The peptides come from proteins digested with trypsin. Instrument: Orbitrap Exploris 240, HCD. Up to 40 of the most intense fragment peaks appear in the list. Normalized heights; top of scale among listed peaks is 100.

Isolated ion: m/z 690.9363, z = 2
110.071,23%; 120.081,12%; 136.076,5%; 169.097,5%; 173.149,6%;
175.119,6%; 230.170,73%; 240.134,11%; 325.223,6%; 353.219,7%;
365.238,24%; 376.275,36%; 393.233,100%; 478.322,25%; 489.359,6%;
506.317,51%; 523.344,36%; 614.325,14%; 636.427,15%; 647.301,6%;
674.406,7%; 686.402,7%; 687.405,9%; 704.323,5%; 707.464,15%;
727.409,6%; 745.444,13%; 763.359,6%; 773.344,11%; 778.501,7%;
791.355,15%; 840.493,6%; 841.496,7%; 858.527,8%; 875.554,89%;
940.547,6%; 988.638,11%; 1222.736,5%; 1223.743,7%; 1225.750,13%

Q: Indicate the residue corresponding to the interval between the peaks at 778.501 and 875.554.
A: Spacing 97.053 -> proline (P), residue mass 97.053.

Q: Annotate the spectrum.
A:
120.081  F immonium
136.076  Y immonium
169.097  internal PA
230.170  tag ion
240.134  internal PAA
353.219  internal IPAA
365.238  a1
376.275  y1
393.233  b1
478.322  a2
506.317  b2
523.344  y2
636.427  y3
674.406  b4
707.464  y4
745.444  b5
778.501  y5
858.527  b6
875.554  y6
988.638  y7

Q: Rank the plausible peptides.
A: (+229.16)-YIPAAIFK(+229.16)
Estimated confidence: 0.99

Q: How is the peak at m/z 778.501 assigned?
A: The peak at m/z 778.501 is assigned to y5, which represents the last 5 residues (AAIFK), charge 1+.

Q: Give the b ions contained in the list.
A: b1, b2, b4, b5 and b6.